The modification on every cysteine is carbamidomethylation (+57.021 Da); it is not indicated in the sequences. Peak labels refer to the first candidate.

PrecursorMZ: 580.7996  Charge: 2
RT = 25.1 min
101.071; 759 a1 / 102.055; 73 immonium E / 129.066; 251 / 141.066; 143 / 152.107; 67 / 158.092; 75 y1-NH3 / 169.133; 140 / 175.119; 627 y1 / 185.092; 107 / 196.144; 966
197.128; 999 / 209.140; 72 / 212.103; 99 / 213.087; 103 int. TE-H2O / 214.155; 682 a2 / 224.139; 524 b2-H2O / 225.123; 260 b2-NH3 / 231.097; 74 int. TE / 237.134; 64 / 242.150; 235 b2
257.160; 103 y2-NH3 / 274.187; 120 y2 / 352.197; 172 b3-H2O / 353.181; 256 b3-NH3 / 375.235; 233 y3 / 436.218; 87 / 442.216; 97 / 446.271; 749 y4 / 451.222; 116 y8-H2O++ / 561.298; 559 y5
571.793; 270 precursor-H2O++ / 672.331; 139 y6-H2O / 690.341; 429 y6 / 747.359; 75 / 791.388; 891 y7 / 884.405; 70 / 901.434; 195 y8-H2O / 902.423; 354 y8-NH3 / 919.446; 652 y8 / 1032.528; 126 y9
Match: QLQTEDATVR
How sure: high
Modifications: none | Formula: C47H81N15O19 | Calculated mass: 1159.5833 Da | Mass error: +1.1 ppm | Order not fixed by the main ion series: none

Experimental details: Origin (species): Synechococcus elongatus PCC 7942 = FACHB-805. Experimental condition: strain: PCC 7942; material: isolated thylakoid membranes; genotype: wild type; medium: BG11; treatment: growth light (40 µmol photons m-2 s-1); time: 14 days. Proteins were subjected to digestion with trypsin. Instrument | Q Exactive.